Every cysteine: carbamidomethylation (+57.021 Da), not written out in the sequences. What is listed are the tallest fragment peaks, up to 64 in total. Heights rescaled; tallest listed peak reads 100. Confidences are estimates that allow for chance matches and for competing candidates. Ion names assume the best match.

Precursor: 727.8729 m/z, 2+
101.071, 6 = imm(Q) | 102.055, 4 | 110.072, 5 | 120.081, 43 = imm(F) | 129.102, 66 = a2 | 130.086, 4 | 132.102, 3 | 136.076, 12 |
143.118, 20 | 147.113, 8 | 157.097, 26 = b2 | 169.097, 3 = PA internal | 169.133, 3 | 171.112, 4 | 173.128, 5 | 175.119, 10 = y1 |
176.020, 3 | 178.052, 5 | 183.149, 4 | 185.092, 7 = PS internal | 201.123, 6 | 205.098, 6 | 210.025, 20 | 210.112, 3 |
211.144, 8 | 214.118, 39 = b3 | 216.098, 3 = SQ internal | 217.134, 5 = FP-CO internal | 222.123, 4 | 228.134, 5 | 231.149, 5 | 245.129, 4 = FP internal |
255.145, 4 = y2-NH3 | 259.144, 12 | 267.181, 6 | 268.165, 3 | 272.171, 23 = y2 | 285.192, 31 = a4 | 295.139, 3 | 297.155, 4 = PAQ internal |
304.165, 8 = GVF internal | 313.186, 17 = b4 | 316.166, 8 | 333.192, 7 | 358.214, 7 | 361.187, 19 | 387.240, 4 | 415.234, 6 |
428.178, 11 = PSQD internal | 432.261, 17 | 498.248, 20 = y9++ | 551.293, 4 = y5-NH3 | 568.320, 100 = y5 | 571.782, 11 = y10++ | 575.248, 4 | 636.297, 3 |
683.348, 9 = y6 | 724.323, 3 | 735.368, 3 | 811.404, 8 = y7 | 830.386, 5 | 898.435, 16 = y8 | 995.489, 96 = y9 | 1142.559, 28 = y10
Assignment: GVGVFPSQDPAQPR, almost certain, 99%
Modified residues: none | Molecular formula: C64H99N19O20 | Calculated mass: 1453.7314 Da | Error: -0.1 ppm | Explained intensity: 71% | Bond coverage: 10 of 13 | Protein: Synergin gamma (SYNRG, Q9UMZ2) | Location: 275-288 | Species: Homo sapiens | Neutral mass: 1453.731 Da

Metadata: Sample: Homo sapiens. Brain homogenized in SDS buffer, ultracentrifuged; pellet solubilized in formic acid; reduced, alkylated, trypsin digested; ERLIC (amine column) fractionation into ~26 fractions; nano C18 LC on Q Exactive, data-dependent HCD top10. Conditions of this sample: run type: fraction series; material: post-mortem brain tissue; clinical group: dementia; fraction: ERLIC fraction 06. The fragments were produced by HCD.